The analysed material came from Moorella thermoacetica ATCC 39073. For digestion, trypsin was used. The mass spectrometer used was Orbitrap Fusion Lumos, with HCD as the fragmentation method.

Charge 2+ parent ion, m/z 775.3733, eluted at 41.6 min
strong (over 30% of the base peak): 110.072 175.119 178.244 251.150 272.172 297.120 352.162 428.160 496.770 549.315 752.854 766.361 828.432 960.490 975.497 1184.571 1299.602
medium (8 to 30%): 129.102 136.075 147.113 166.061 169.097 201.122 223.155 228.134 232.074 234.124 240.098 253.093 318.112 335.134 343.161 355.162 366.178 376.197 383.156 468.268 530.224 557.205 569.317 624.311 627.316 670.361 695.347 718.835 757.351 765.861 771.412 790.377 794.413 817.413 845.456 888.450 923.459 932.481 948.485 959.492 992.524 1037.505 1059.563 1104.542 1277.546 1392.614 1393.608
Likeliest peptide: IHN[Deamidated]FNEVAQGYTR
Conf.: 99%
Next best: none
PTMs: deamidation on N3
Molecular formula: C68H100N20O22
Monoisotopic mass: 1548.7321 Da
Precursor mass error: -0.0 ppm
Bonds covered: 9 of 12
Neutral mass: 1548.732 Da
Labelled peaks: immonium H (110.072); immonium Y (136.075); y1 (175.119); a2 (223.155); b2 (251.150); NEV internal (343.161); b3 (366.178); y5 (624.311); y6 (695.347); y12++ (718.835); precursor-H2O++ (766.361); y7 (794.413); y8 (923.459); y9 (1037.505); y10 (1184.571); y11 (1299.602)